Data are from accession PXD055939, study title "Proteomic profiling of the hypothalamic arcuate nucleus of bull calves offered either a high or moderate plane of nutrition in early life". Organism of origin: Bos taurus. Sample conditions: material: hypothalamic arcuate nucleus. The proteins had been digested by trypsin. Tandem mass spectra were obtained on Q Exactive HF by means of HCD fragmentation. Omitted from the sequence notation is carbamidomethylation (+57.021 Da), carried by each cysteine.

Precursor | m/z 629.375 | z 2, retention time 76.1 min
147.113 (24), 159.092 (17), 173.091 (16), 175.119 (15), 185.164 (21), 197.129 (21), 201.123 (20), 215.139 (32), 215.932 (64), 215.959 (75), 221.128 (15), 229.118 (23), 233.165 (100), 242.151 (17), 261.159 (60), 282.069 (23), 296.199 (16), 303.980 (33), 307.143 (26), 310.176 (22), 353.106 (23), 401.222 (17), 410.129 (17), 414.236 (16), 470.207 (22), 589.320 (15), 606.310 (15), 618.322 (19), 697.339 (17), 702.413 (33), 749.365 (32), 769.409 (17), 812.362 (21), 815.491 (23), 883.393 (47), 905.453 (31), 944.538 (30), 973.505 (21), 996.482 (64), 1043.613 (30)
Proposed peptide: LTVELLQVTNK (prob. 0.99)
Molecular formula: C56H100N14O18; Calculated monoisotopic mass: 1256.7340 Da; Intensity explained: 25%; Protein's organism: Bos taurus; Neutral mass: 1256.735 Da; Stretches of unproven order: L1-T2, Q7-T9
Fragment ions: y(2) 261.159; y(6) 702.413; b(2) 215.139; y(9) 1043.613; y(8) 944.538; y(1) 147.113; y(7) 815.491; b(2)-18 197.129; b(3)-18 296.199; y(5) 589.320
Probably co-isolated: FLLADNLYCK (2+, m/z 628.82): y(2) 307.143; y(3) 470.207; y(6) 812.362; y(7) 883.393; y(8) 996.482